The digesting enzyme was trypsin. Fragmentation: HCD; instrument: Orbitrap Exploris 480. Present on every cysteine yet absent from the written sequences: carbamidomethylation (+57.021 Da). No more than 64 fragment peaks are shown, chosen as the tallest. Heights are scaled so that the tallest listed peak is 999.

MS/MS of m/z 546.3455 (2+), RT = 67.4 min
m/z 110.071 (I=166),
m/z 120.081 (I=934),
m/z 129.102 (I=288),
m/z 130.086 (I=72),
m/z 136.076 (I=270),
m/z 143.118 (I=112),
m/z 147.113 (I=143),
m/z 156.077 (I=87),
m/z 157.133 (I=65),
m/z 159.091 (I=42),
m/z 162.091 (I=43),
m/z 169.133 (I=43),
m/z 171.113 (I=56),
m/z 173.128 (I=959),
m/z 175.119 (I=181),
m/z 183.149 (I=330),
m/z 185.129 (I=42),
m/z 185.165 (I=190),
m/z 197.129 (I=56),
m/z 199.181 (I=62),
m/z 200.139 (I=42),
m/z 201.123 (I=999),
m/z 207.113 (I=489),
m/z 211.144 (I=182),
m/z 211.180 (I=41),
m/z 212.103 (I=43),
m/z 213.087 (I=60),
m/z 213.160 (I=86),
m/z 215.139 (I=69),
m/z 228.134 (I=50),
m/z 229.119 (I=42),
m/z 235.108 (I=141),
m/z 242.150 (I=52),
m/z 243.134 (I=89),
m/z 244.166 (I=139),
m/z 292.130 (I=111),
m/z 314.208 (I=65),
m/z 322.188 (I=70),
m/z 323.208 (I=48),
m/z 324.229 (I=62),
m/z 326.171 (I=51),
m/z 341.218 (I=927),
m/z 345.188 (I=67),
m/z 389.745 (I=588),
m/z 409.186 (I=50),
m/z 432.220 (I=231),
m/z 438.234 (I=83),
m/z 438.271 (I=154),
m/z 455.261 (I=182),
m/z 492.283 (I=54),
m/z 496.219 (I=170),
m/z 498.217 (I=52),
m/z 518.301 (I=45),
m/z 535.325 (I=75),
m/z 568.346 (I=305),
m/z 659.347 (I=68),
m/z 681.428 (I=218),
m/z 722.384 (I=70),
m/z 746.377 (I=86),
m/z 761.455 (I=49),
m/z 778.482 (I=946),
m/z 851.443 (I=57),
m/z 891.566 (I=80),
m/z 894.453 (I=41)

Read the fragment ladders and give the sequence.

For the precursor at m/z 546.3455 in charge state 2+, the neutral mass is 1090.676 Da.

y ladder as read from the C-terminus, with water plus a proton (19.018) as the base:
y1 147.113: +128.095 = K
y2 244.166: +97.053 = P
y3 341.218: +97.052 = P
y4 455.261: +114.043 = N
y5 568.346: +113.085 = L/I
y6 681.428: +113.082 = L/I
y7 778.482: +97.054 = P
y8 891.566: +113.084 = L/I
From: last y ion; to: whole peptide (MH+); difference: 200.12 = a gap, perhaps L/I + S, or T + V

Starting from a proton (1.007), the b series reads from the N-terminus:
b2 201.123: +200.116 = a gap, perhaps L/I + S, or T + V
b3 314.208: +113.085 = L/I

Reading, N- to C-terminus: [200.116 Da]LPLLNPPK (unresolved stretches are given as masses). L is written for L/I.

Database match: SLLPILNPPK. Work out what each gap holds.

200.116: SL, 200.116 by calculation
The peptide's calculated mass is 1090.675 Da.

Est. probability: 99%
Fragment ions: 129.102 (y1-H2O), 130.086 (y1-NH3), 147.113 (y1), 173.128 (a2), 183.149 (internal LP-CO), 200.139 (internal LN-CO), 201.123 (b2), 211.144 (internal LP), 212.103 (internal NP), 228.134 (internal LN), 244.166 (y2), 314.208 (b3), 323.208 (y3-H2O), 324.229 (internal LLP), 341.218 (y3), 389.745 (y7(2+)), 438.234 (y4-NH3), 438.271 (internal PILN), 455.261 (y4), 535.325 (internal PILNP), 568.346 (y5), 681.428 (y6), 761.455 (y7-NH3), 778.482 (y7), 891.566 (y8)